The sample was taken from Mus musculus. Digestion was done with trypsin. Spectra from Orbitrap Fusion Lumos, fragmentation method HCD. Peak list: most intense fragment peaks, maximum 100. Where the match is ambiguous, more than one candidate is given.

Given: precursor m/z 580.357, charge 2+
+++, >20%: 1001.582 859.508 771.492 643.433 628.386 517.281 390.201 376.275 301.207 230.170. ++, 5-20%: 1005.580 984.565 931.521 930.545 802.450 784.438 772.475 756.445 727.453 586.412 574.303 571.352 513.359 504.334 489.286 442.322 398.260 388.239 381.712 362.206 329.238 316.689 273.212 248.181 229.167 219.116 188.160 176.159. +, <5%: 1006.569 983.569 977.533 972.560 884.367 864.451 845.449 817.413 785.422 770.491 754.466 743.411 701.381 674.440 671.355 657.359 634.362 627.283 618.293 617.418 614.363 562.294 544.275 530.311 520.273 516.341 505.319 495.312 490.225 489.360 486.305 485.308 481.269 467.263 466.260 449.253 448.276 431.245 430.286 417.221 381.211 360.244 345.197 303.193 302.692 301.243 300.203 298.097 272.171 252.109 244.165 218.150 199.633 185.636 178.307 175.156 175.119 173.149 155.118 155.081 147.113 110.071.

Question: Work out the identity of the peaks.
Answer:
mz,ion
376.275,y1+ +K[TMT6plex]
489.360,y2+ +L
586.412,y3+ +P
643.433,y4+ +G
772.475,y5+ +E
859.508,y6+ +S
301.207,b1+ +[TMT6plex]-A
388.239,b2+ +S
517.281,b3+ +E
574.303,b4+ +G
671.355,b5+ +P
784.438,b6+ +L
754.466,y5-H2O+
273.212,a1+
360.244,a2+
489.286,a3+
756.445,a6+
571.352,precursor-H2O++
230.170,whole tag

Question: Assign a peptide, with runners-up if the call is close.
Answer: [TMT6plex]-ASEGPLK[TMT6plex] (0.99)

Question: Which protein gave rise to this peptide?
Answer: Glyceraldehyde-3-phosphate dehydrogenase (Gapdh, P16858), residues 263 to 269 (shared; other genes: 3).

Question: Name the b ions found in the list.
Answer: b1, b2, b3, b4, b5 and b6.

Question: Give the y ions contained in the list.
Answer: y1, y2, y3, y4, y5 and y6.

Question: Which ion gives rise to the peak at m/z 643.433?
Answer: The ion y4+ gives the peak at m/z 643.433; it corresponds to the last 4 residues (GPLK), charge 1+.